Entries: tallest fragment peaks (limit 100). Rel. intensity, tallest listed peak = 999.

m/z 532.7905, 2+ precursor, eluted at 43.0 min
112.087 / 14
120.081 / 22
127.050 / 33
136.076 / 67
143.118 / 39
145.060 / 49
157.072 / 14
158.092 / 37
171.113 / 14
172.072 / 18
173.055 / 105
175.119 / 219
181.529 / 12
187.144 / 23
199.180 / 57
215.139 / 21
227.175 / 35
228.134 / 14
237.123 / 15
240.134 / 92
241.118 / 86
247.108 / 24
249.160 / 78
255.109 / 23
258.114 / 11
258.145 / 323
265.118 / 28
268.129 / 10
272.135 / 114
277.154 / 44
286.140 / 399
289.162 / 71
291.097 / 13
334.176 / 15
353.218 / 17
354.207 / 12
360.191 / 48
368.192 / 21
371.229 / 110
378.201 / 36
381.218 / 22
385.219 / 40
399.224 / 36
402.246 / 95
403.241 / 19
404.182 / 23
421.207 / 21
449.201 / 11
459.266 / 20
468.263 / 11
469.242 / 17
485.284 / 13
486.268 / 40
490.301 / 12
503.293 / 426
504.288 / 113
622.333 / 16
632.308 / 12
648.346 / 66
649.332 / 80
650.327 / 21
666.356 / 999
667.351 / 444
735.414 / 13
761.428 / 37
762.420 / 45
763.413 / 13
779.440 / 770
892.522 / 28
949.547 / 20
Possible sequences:
#1 N(deam)GIIYTLNR - high, 99%
Modifications: deamidation on N1 | Molecular formula: C47H77N13O15 | Cleavages seen: 8 of 8 | Protein match: Methanol dehydrogenase large subunit (MxaF1) (mxaF, D5MI78)
Peak identities: 112.087 = R-NH3 immonium; 136.076 = Y immonium; 143.118 = internal GI-CO; 145.060 = a2; 158.092 = y1-NH3; 171.113 = internal GI; 173.055 = b2; 175.119 = y1; 187.144 = internal TL-CO; 199.180 = internal II-CO; 215.139 = internal TL; 227.175 = internal II; 228.134 = internal LN; 237.123 = internal YT-CO; 247.108 = internal YT-H2O; 249.160 = internal IY-CO; 258.145 = a3; 265.118 = internal YT; 268.129 = b3-H2O; 272.135 = y2-NH3; 277.154 = internal IY; 286.140 = b3; 289.162 = y2; 360.191 = internal IYT-H2O; 371.229 = a4; 378.201 = internal IYT; 385.219 = y3-NH3; 399.224 = b4; 402.246 = y3; 485.284 = y4-H2O; 486.268 = y4-NH3; 503.293 = y4; 648.346 = y5-H2O; 649.332 = y5-NH3; 666.356 = y5; 761.428 = y6-H2O; 762.420 = y6-NH3; 779.440 = y6; 892.522 = y7; 949.547 = y8

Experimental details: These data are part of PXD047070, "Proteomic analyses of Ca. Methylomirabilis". The sample was sourced from Methylomirabilis (SeqCode). The sample: treatment: methane-dependent complete denitrification; method: LC-MS/MS data-dependent acquisition. Protein digestion was performed with trypsin. Fragmentation mode: HCD.